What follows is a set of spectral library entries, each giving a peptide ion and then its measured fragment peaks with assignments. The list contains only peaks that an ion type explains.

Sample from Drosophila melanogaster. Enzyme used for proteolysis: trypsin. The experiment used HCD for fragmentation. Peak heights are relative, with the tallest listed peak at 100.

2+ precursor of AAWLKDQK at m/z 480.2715
MZ: 101.0719 | rel: 5 | annotation: immonium Q
MZ: 115.0874 | rel: 45 | annotation: a2
MZ: 129.1030 | rel: 50 | annotation: y1-H2O
MZ: 130.0871 | rel: 17 | annotation: y1-NH3
MZ: 143.0823 | rel: 24 | annotation: b2
MZ: 147.1135 | rel: 22 | annotation: y1
MZ: 159.0925 | rel: 100 | annotation: immonium W
MZ: 230.1299 | rel: 5 | annotation: int(AW-CO)
MZ: 242.1877 | rel: 6 | annotation: int(LK)
MZ: 244.1298 | rel: 7 | annotation: int(KD)
MZ: 257.1620 | rel: 36 | annotation: y2-H2O
MZ: 258.1245 | rel: 9 | annotation: int(AW)
MZ: 258.1461 | rel: 56 | annotation: y2-NH3
MZ: 272.1770 | rel: 15 | annotation: int(WL-CO)
MZ: 275.1728 | rel: 36 | annotation: y2
MZ: 300.1714 | rel: 7 | annotation: int(WL)
MZ: 329.1622 | rel: 36 | annotation: b3
MZ: 357.2151 | rel: 5 | annotation: int(LKD)
MZ: 390.2003 | rel: 21 | annotation: y3
MZ: 400.7191 | rel: 6 | annotation: y6-NH3(2+)
MZ: 409.2339 | rel: 14 | annotation: y6(2+)
MZ: 442.2468 | rel: 7 | annotation: b4
MZ: 444.7522 | rel: 9 | annotation: y7(2+)
MZ: 500.2838 | rel: 6 | annotation: y4-H2O
MZ: 518.2960 | rel: 37 | annotation: y4
MZ: 543.2953 | rel: 25 | annotation: int(WLKD)
MZ: 631.3807 | rel: 58 | annotation: y5
MZ: 685.3707 | rel: 32 | annotation: b6
MZ: 817.4604 | rel: 39 | annotation: y6
MZ: 888.4993 | rel: 7 | annotation: y7
Posterior probability: 0.99

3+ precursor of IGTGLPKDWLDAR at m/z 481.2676
MZ: 143.1186 | rel: 24 | annotation: a2
MZ: 158.0928 | rel: 5 | annotation: y1-NH3
MZ: 159.0924 | rel: 5 | annotation: immonium W
MZ: 171.1136 | rel: 16 | annotation: b2
MZ: 175.1199 | rel: 23 | annotation: y1
MZ: 198.0883 | rel: 21 | annotation: int(GTG-H2O)
MZ: 216.0992 | rel: 9 | annotation: int(GTG)
MZ: 226.1562 | rel: 29 | annotation: int(PK)
MZ: 229.1309 | rel: 4 | annotation: y2-NH3
MZ: 246.1571 | rel: 100 | annotation: y2
MZ: 272.1619 | rel: 5 | annotation: b3
MZ: 311.1716 | rel: 4 | annotation: b4-H2O
MZ: 341.1829 | rel: 6 | annotation: int(PKD)
MZ: 361.1835 | rel: 14 | annotation: y3
MZ: 474.2690 | rel: 11 | annotation: y4
MZ: 500.7661 | rel: 27 | annotation: y8(2+)
MZ: 585.8160 | rel: 5 | annotation: y10(2+)
MZ: 655.8493 | rel: 12 | annotation: y12-H2O(2+)
MZ: 660.3503 | rel: 28 | annotation: y5
MZ: 664.8547 | rel: 17 | annotation: y12(2+)
MZ: 755.3740 | rel: 19 | annotation: int(PKDWLD)
MZ: 775.3775 | rel: 39 | annotation: y6
MZ: 903.4736 | rel: 10 | annotation: y7
MZ: 1000.5252 | rel: 81 | annotation: y8
Posterior probability: 0.99

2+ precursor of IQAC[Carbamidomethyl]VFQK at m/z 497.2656
MZ: 101.0719 | rel: 8 | annotation: immonium Q
MZ: 120.0816 | rel: 17 | annotation: immonium F
MZ: 129.1030 | rel: 21 | annotation: y1-H2O
MZ: 130.0871 | rel: 9 | annotation: y1-NH3
MZ: 133.0437 | rel: 7 | annotation: immonium C(cam)
MZ: 147.1136 | rel: 19 | annotation: y1
MZ: 225.1244 | rel: 17 | annotation: b2-NH3
MZ: 242.1512 | rel: 36 | annotation: b2
MZ: 257.1618 | rel: 12 | annotation: y2-H2O
MZ: 258.1462 | rel: 19 | annotation: y2-NH3
MZ: 275.1726 | rel: 20 | annotation: y2
MZ: 331.1447 | rel: 30 | annotation: int(AC[Carbamidomethyl]V)
MZ: 422.2416 | rel: 45 | annotation: y3
MZ: 478.2149 | rel: 9 | annotation: int(AC[Carbamidomethyl]VF)
MZ: 521.3113 | rel: 15 | annotation: y4
MZ: 681.3431 | rel: 26 | annotation: y5
MZ: 752.3797 | rel: 100 | annotation: y6
MZ: 863.4135 | rel: 35 | annotation: y7-NH3
MZ: 880.4377 | rel: 23 | annotation: y7
Posterior probability: 0.99

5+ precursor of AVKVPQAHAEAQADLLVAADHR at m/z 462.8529
MZ: 101.0718 | rel: 14 | annotation: immonium Q
MZ: 102.0558 | rel: 19 | annotation: immonium E
MZ: 110.0722 | rel: 15 | annotation: immonium H
MZ: 141.1026 | rel: 9 | annotation: b3-H2O(2+)
MZ: 143.1187 | rel: 43 | annotation: a2
MZ: 171.1134 | rel: 14 | annotation: b2
MZ: 175.1196 | rel: 37 | annotation: y1
MZ: 285.1447 | rel: 12 | annotation: y5(2+)
MZ: 299.2088 | rel: 12 | annotation: b3
MZ: 300.1570 | rel: 18 | annotation: int(ADL)
MZ: 312.1792 | rel: 80 | annotation: y2
MZ: 334.6778 | rel: 12 | annotation: y6(2+)
MZ: 342.2033 | rel: 14 | annotation: int(DLL)
MZ: 380.2680 | rel: 10 | annotation: b4-H2O
MZ: 398.2780 | rel: 38 | annotation: b4
MZ: 427.2068 | rel: 8 | annotation: y3
MZ: 498.2476 | rel: 28 | annotation: y4
MZ: 516.2895 | rel: 10 | annotation: b10(2+)
MZ: 551.8071 | rel: 18 | annotation: b11(2+)
MZ: 569.2823 | rel: 100 | annotation: y5
MZ: 634.2957 | rel: 10 | annotation: int(PQAHAE)
MZ: 668.3495 | rel: 48 | annotation: y6
MZ: 740.3776 | rel: 22 | annotation: y14(2+)
MZ: 781.4361 | rel: 12 | annotation: y7
Posterior probability: 0.99